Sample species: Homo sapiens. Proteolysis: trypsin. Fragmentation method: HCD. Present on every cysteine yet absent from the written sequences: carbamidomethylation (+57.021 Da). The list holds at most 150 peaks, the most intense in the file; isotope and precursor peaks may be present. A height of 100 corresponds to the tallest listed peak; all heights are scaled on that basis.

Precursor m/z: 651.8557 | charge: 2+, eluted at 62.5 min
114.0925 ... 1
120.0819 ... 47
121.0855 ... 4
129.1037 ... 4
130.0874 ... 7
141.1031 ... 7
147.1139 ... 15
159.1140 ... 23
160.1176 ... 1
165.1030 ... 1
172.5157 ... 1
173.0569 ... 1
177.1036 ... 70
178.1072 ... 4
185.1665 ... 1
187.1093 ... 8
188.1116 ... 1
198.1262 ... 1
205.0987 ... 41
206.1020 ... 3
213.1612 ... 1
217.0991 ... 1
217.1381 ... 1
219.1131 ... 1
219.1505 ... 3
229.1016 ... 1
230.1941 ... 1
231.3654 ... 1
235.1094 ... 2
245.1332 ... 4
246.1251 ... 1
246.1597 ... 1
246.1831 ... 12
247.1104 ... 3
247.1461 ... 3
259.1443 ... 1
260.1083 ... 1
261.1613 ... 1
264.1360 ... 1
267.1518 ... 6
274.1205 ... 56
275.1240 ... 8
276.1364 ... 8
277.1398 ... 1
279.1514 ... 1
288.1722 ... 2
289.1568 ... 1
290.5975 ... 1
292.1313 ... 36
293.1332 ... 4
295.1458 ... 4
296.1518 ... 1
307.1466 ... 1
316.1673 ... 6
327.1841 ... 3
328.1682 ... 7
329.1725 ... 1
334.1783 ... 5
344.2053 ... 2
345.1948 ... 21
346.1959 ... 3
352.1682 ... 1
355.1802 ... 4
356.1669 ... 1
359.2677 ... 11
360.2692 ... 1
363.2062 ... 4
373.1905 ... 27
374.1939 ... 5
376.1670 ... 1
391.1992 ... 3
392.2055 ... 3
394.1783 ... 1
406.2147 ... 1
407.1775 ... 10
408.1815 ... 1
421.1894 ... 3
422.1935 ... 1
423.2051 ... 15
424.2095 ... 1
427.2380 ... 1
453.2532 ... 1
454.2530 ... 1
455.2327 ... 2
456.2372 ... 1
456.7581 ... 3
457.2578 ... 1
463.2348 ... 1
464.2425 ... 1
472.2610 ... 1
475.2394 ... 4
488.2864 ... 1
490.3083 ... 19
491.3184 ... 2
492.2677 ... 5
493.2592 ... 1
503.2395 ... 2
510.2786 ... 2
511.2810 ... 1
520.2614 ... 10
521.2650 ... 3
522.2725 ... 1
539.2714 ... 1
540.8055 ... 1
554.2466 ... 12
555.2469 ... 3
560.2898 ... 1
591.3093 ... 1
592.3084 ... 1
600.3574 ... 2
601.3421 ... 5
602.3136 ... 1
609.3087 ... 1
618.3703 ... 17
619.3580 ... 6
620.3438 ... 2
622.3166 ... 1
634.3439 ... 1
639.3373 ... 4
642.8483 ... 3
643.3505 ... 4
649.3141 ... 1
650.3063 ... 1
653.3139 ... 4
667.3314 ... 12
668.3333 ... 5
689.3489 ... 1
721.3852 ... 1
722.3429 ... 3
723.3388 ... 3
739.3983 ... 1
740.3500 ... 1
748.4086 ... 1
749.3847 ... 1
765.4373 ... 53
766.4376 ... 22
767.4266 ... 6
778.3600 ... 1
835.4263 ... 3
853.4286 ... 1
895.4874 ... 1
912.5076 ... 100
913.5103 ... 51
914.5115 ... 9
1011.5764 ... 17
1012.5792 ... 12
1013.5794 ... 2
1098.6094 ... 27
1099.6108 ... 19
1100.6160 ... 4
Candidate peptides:
1) GFSVFFQMLVK (0.99)
Formula: C64H95N13O14S
Error: +9.7 ppm
Share of listed intensity explained: 86%
Bond coverage: 9 of 10
Observed mass: 1301.697 Da
Residues whose order the peaks leave open: G1-F2
Labelled peaks: 120.0819: imm F, 121.0855: imm F 13C, 129.1037: y1-H2O, 130.0874: y1-NH3, 147.1139: y1, 159.1140: internal SV-CO, 160.1176: internal SV-CO 13C, 177.1036: a2, 178.1072: a2 13C, 185.1665: internal LV-CO, 187.1093: internal SV, 188.1116: internal SV 13C, 205.0987: b2, 206.1020: b2 13C, 213.1612: internal LV, 217.0991: internal FS-H2O, 217.1381: internal ML-CO, 219.1505: internal VF-CO, 235.1094: internal FS, 245.1332: internal ML, 246.1831: y2, 247.1461: internal VF, 260.1083: internal QM, 264.1360: a3, 267.1518: internal FF-CO, 274.1205: b3-H2O, 275.1240: b3-H2O 13C, 276.1364: internal FQ, 277.1398: internal FQ 13C, 292.1313: b3, 293.1332: b3 13C, 295.1458: internal FF, 296.1518: internal FF 13C, 316.1673: internal FSV-H2O, 334.1783: internal FSV, 344.2053: internal MLV, 359.2677: y3, 360.2692: y3 13C, 363.2062: a4, 373.1905: b4-H2O, 374.1939: b4-H2O 13C, 391.1992: b4, 407.1775: internal FQM, 408.1815: internal FQM 13C, 423.2051: internal FFQ, 424.2095: internal FFQ 13C, 456.7581: y7++, 457.2578: y7++ 13C, 472.2610: internal QMLV, 490.3083: y4, 520.2614: b5-H2O, 521.2650: b5-H2O 13C, 522.2725: internal VFFQ, 540.8055: y9-H2O++, 554.2466: internal FFQM, 555.2469: internal FFQM 13C, 601.3421: y5-NH3, 618.3703: y5, 642.8483: p-H2O++, 643.3505: p-H2O++ 13C, 667.3314: b6-H2O, 668.3333: b6-H2O 13C, 748.4086: y6-NH3, 765.4373: y6, 766.4376: y6 13C, 895.4874: y7-NH3, 912.5076: y7, 913.5103: y7 13C, 914.5115: y7 13C2, 1011.5764: y8, 1012.5792: y8 13C, 1013.5794: y8 13C2, 1098.6094: y9, 1099.6108: y9 13C, 1100.6160: y9 13C2